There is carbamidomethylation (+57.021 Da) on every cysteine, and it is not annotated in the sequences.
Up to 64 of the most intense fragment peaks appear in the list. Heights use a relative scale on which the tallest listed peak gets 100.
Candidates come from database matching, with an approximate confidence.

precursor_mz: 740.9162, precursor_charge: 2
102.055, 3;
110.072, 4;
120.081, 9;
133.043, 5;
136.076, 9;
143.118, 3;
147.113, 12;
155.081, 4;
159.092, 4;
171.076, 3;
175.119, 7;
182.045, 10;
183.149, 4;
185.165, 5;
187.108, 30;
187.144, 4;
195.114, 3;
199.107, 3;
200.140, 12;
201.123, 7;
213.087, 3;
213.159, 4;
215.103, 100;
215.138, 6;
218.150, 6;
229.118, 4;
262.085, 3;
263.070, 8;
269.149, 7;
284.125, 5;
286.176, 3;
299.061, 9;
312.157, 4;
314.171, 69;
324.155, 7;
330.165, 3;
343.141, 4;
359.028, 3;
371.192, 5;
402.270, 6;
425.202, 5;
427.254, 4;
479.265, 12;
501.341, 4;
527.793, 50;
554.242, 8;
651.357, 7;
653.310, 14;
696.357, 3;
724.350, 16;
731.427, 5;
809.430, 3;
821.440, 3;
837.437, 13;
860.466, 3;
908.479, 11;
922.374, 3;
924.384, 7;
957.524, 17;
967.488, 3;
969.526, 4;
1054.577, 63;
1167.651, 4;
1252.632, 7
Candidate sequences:
- DVVLPPETEVALAK - 99%
Mods: none
Theoretical neutral mass: 1479.8185 Da
Error: -0.4 ppm
Protein: Microtubule-associated protein (MAP4, A0A8C0P3H4)
Protein positions: 451-464
Organism: Canis lupus
Stretches of unproven order: D1-V2, T8-E9, A11-L12
Explained peaks: {"Imm-E": 102.055, "y1": 147.113, "internal VL-28": 185.165, "a2": 187.108, "internal PP": 195.114, "y2-18": 200.140, "y2-17": 201.123, "internal VL": 213.159, "b2": 215.103, "y2": 218.150, "internal EV": 229.118, "a3": 286.176, "internal TEV-18": 312.157, "b3": 314.171, "internal PPE": 324.155, "internal TEV": 330.165, "y4": 402.270, "internal PPET": 425.202, "b4": 427.254, "y9^2": 479.265, "y5": 501.341, "y10^2": 527.793, "internal PPETE": 554.242, "internal PPETEV": 653.310, "y7": 731.427, "y8": 860.466, "y9": 957.524, "y10": 1054.577, "y11": 1167.651}

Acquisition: The origin of the sample is Canis lupus familiaris. Experimental condition: strain: adipose-derived mesenchymal stem cells; material: secretome (conditioned culture medium); health: healthy donor; medium: serum-free DMEM low glucose, 48 h; extract: TCA/deoxycholate protein precipitation, trypsin digest. The proteins had been digested by trypsin. Data were collected on Q Exactive Plus.